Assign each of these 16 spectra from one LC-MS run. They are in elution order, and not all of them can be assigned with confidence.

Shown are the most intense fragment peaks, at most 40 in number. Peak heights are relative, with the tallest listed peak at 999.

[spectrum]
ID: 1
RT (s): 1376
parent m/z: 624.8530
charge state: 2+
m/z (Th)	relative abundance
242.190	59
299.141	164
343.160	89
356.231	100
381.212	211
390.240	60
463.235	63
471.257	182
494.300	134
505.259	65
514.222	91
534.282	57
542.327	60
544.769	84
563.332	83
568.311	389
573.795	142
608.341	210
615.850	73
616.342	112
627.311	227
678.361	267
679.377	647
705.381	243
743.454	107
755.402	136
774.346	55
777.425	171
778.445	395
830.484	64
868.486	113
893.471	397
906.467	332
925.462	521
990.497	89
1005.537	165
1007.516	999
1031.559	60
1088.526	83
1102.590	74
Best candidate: LKTE[Dehydrated]MIGLYAK (prob. 0.25)
Ions assigned:
242.19,b2
381.21,y3
494.30,y4
534.28,y5-NH3
568.31,y10^2+
615.85,precursor-H2O^2+
616.34,precursor-NH3^2+
755.40,b7
868.49,b8
906.47,y8
990.50,y9-NH3
1007.52,y9
1031.56,b9
1102.59,b10

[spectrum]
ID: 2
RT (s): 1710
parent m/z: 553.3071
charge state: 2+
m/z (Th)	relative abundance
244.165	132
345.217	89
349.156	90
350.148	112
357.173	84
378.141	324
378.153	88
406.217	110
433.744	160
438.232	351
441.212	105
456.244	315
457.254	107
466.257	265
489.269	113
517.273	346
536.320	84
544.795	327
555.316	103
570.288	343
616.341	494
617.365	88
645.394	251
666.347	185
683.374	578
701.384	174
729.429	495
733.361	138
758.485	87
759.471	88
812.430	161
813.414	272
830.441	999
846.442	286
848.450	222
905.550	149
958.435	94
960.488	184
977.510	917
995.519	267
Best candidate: no peptide assigned

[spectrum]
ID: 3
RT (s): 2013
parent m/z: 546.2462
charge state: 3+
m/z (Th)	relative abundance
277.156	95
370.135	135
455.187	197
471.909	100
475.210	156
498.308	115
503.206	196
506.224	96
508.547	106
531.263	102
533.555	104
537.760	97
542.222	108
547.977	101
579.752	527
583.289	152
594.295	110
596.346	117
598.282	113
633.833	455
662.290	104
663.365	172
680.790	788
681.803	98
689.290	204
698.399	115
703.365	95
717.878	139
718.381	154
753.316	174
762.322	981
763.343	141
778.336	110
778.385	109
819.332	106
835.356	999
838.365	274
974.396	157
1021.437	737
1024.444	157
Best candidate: IYAMHWGS[Dehydrated]DASSSSR (prob. 0.45); else IYAMHWGSD[Dehydrated]ASSSSR (prob. 0.35)
Same sequence; the site is what is uncertain.
Ions assigned under the best match:
277.16,b2
455.19,int MHW
503.21,int YAMH
506.22,y5-NH3
508.55,y14^3+
579.75,y11^2+
598.28,b5-H2O
680.79,y13^2+
753.32,y14-H2O^2+
762.32,y14^2+
778.34,y8
835.36,y9
1021.44,y10

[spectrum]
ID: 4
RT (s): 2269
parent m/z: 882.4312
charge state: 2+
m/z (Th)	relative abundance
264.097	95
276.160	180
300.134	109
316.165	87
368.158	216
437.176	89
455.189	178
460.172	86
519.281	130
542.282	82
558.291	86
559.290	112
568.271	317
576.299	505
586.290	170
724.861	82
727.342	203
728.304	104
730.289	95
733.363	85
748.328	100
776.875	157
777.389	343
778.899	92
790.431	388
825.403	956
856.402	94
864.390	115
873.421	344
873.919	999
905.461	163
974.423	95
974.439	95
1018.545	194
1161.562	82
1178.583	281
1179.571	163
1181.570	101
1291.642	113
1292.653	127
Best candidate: NP[Oxidation]ASSLC[Carbamidomethyl]LDTLGKDEK (prob. 0.65)
Ions assigned:
276.16,y2
368.16,b4-H2O
455.19,b5-H2O
519.28,y4
558.29,y5-H2O
568.27,b6-H2O
576.30,y5
586.29,b6
724.86,y13-NH3^2+
728.30,b7-H2O
733.36,y13^2+
790.43,y7
825.40,y15^2+
873.42,precursor-H2O^2+
873.92,precursor-NH3^2+
905.46,y8
974.42,b9
1018.55,y9
1161.56,y10-NH3
1178.58,y10
1291.64,y11
1292.65,y11 isotope

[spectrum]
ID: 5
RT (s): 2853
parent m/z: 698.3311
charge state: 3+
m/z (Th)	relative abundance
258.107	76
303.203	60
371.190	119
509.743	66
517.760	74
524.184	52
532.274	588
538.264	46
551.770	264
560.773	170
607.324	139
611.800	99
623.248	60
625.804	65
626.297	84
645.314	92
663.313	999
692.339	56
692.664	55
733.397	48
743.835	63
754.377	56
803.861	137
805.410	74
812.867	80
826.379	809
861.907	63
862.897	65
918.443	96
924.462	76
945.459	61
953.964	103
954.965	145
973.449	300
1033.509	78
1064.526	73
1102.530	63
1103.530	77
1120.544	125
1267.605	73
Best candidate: ADAIVHPTNNSFYMGGDVGK (prob. 0.99)
Modifications: none
Matched intensity: 82%
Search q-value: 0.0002
Cleavage: one end was not made by the enzyme
Residues whose order the peaks leave open: A1-D2, V5-H6, P7-T8, G15-D17, V18-K20
Ions assigned:
258.11,b3
303.20,y3
371.19,b4
532.27,y6
551.77,b11-H2O^2+
560.77,b11^2+
607.32,b6
625.80,b12-NH3^2+
645.31,y7-H2O
663.31,y7
692.34,precursor-H2O^3+
692.66,precursor-NH3^3+
743.84,y14^2+
803.86,y15-NH3^2+
805.41,b8
826.38,y8
861.91,y16^2+
918.44,y17^2+
945.46,y18-NH3^2+
953.96,y18^2+
973.45,y9
1033.51,b10
1102.53,b11-H2O
1103.53,b11-NH3
1120.54,b11
1267.61,b12

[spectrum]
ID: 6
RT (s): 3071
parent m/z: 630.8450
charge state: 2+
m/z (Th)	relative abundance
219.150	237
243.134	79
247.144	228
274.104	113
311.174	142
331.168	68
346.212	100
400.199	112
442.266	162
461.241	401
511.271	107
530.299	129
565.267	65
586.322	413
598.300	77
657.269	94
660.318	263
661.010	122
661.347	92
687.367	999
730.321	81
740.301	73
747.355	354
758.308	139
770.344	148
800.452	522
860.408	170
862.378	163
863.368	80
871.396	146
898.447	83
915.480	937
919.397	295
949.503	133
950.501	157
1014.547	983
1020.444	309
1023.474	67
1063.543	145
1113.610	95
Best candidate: FVVDVNGSPTPK at M+1 (prob. 0.55); else FVVDVN[Deamidated]GSPTPK (prob. 0.05)
The 1 Da shift has two readings: isotope or deamidation.
Ions assigned under the best match:
219.15,a2
247.14,b2
346.21,b3
442.27,y4
461.24,b4
586.32,y6

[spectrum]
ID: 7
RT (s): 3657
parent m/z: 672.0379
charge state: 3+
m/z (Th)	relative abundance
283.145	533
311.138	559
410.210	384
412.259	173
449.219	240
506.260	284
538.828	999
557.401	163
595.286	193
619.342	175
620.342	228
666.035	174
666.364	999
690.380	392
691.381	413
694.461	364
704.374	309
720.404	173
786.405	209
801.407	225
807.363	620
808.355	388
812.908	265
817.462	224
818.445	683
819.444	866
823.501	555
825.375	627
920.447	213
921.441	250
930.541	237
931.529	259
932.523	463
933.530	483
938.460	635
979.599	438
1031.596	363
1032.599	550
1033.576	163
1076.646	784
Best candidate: QD[Methyl]IHSTELPGVEHLAILK (prob. 0.35)
Ions assigned:
412.26,y7^2+
538.83,y10^2+
557.40,y5
595.29,b5
666.04,precursor-H2O^3+
666.36,precursor-NH3^3+
694.46,y6
807.36,b7-H2O
808.36,b7-NH3
812.91,b15-NH3^2+
823.50,y7
825.38,b7
920.45,b8-H2O
921.44,b8-NH3
938.46,b8
979.60,y9
1076.65,y10

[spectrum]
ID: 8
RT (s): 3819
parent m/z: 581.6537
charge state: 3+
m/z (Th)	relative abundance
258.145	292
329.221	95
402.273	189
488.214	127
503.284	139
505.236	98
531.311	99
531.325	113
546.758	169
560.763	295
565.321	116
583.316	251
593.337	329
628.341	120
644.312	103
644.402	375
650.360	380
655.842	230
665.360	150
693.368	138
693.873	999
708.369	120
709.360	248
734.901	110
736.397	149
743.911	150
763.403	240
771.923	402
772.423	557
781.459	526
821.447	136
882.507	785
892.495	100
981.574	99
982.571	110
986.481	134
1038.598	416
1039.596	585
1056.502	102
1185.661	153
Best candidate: unassigned

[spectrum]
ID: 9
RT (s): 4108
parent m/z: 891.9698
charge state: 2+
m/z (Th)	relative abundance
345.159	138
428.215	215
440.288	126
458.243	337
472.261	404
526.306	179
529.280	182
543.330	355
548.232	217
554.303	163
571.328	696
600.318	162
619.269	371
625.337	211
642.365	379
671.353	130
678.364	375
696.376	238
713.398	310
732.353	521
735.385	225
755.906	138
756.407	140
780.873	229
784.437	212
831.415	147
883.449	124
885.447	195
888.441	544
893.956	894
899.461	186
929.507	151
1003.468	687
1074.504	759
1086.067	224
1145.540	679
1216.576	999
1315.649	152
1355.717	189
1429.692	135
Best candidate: VDVNP[Oxidation]VDVQNVIEAQK (prob. 0.35)
Ions assigned:
428.22,b4
678.36,y12^2+
735.39,y13^2+
883.45,precursor-NH3^2+
929.51,y8
1355.72,y12

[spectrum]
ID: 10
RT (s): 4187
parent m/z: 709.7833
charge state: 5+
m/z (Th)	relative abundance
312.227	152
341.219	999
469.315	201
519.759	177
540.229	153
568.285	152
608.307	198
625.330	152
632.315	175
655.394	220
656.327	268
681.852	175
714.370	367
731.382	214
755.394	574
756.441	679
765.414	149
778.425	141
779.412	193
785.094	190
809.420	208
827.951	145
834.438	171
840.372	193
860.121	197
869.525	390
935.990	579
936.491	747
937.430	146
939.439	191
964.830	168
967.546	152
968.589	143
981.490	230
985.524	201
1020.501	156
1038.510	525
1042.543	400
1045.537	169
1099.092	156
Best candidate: VIVVDKPDTP[Oxidation]EGPLAISEIKPDSC[Carbamidomethyl]VLTWKPPK (prob. 0.20); else VIVVDKPDTPEGP[Oxidation]LAISEIKPDSC[Carbamidomethyl]VLTWKPPK (prob. 0.15)
Same sequence; the site is what is uncertain.
Ions assigned under the best match:
312.23,b3
341.22,y3
469.32,y4
655.39,y5
714.37,y12^2+
756.44,y6
765.41,b15-H2O^2+
778.43,y13^2+
860.12,y23^3+
869.53,y7
967.55,b9
968.59,y8
1045.54,y28^3+

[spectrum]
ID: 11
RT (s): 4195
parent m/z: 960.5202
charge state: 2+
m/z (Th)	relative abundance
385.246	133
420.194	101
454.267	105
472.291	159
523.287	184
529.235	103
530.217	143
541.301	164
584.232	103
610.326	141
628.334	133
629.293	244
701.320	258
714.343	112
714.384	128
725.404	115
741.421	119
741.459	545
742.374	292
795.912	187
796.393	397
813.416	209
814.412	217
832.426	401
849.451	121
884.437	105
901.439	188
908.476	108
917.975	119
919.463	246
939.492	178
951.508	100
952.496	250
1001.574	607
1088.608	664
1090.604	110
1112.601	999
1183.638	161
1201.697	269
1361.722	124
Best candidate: no peptide assigned

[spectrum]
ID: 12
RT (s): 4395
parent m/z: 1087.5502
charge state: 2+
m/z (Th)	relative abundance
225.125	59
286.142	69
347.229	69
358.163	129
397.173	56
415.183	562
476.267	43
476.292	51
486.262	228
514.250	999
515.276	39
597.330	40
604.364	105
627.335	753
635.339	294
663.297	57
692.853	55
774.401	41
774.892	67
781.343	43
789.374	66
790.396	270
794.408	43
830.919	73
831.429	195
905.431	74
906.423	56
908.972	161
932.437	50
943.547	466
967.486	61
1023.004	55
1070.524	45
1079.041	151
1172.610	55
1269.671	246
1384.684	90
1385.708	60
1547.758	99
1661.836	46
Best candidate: [Formyl]-SIEGIVYDPNDPELKESLK (prob. 0.65); else [Formyl]-SIEGVIYDPNDPELKESLK (prob. 0.10); else S[Formyl]IEGIVYDPNDPELKESLK (prob. 0.10)
Ions assigned under the best match:
347.23,y3
358.16,b3
397.17,b4-H2O
415.18,b4
476.27,y4
604.36,y5
627.34,b6
635.34,y11^2+
692.85,y12^2+
790.40,b7
905.43,b8
908.97,y16^2+
943.55,y8
1079.04,precursor-NH3^2+
1172.61,y10
1269.67,y11
1384.68,y12
1547.76,y13

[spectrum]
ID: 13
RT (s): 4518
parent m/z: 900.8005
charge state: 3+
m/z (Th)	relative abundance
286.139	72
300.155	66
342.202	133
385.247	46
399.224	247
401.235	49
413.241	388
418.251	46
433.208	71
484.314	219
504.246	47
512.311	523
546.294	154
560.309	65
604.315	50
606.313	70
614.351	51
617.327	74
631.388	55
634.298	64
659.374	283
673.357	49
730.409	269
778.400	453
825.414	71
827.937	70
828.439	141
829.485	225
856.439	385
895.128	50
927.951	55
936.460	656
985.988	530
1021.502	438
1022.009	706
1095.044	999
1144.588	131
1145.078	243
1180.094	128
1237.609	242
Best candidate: LLDAVFAVC[Carbamidomethyl]GVPDSHFRPISSAVDK (prob. 0.75)
Ions assigned:
286.14,int DAV
300.16,int LDA
342.20,b3
385.25,a4
399.22,int LDAV
413.24,b4
433.21,int DAVF
484.31,a5
512.31,b5
560.31,y10^2+
606.31,y6
659.37,b6
730.41,b7
778.40,y14^2+
825.41,y23^3+
827.94,y15^2+
829.49,b8
856.44,y16^2+
895.13,precursor-NH3^3+
927.95,y17-NH3^2+
936.46,y17^2+
985.99,y18^2+
1021.50,y19^2+
1022.01,y19^2+ isotope
1095.04,y20^2+
1144.59,y21^2+
1180.09,y22^2+
1237.61,y23^2+

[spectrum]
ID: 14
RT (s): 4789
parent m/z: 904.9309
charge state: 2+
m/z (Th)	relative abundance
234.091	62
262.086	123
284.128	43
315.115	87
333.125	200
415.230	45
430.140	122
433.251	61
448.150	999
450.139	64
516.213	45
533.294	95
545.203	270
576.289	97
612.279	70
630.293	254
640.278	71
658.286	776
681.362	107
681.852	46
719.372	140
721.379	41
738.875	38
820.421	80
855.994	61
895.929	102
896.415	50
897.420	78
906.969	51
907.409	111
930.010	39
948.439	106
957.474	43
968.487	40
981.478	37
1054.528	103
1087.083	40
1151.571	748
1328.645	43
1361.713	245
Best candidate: no confident match

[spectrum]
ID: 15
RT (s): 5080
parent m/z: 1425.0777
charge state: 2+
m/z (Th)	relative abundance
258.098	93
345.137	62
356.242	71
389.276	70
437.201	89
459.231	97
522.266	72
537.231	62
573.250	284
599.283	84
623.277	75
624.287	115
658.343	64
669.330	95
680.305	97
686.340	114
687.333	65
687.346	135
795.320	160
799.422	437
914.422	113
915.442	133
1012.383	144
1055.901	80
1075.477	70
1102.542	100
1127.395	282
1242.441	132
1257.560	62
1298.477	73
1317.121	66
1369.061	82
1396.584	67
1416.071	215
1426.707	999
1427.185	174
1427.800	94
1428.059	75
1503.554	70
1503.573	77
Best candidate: LSEQDLIDC[Carbamidomethyl]SWGFGNN[Deamidated]GC[Carbamidomethyl]DGGEDFR (prob. 0.90)
Modifications: carbamidomethylation on C9, deamidation on N16 and carbamidomethylation on C18
Matched intensity: 36%
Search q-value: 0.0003
Residues whose order the peaks leave open: L1-D5, D8-F13, G14-N15, G17-C18, G21-R25
Ions assigned:
573.25,b5
623.28,y5
658.34,a6
680.31,y6
686.34,b6
795.32,y7
799.42,b7
1012.38,y9
1127.40,y10
1298.48,y12
1416.07,precursor-H2O^2+

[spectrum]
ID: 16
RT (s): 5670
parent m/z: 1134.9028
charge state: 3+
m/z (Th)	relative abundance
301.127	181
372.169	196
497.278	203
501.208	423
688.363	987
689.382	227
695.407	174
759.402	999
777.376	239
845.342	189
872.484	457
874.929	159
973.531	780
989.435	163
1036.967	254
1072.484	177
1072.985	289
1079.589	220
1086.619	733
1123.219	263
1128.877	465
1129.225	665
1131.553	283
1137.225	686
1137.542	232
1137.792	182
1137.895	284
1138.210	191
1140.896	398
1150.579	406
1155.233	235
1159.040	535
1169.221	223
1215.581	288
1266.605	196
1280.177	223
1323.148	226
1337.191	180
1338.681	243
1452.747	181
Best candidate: WNAETQDQC[Carbamidomethyl]IGDLDRATLNILTLADQQGLK at M+2 (prob. 0.80); else WNAETQDQC[Carbamidomethyl]IGDLDRATLN[Deamidated]ILTLADQQGLK at M+1 (prob. 0.05)
The 1 Da shift has two readings: isotope or deamidation.
Ions assigned under the best match:
301.13,b2
372.17,b3
501.21,b4
688.36,y6
759.40,y7
845.34,b7
872.48,y8
973.53,y9
1086.62,y10

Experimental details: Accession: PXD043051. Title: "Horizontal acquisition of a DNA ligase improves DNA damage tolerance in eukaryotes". The analysed material came from Adineta vaga. Experimental condition: material: whole animal soluble protein extract. The proteins underwent trypsin digestion. The measurements were made on timsTOF Pro.